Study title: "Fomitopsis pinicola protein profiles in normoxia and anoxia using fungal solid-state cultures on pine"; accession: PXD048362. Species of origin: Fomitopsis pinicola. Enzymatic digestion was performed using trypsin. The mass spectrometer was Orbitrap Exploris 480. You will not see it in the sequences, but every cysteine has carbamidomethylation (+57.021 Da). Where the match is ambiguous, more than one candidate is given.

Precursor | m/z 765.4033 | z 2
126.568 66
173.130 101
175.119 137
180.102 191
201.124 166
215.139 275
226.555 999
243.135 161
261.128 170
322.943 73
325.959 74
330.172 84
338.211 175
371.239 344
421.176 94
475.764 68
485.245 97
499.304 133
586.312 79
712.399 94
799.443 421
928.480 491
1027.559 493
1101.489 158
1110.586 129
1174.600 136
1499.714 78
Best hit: EILM[Oxidation]VESNVQPVR, 0.99
Elemental formula: C65H112N18O22S
Share of listed intensity explained: 59%
Bonds covered: 9 of 12
Order not shown by the fragments: E1-I2, N8-V9, P11-V12
Peaks accounted for: 1027.56 (y9), 928.48 (y8), 799.44 (y7), 371.24 (y3), 215.14 (a2), 338.21 (b3-H2O), 261.13 (LM[Oxidation] internal), 243.14 (b2), 175.12 (y1), 1174.60 (y10), 499.30 (y4), 1110.59 (y10-CH4SO), 485.25 (b4-H2O), 712.40 (y6)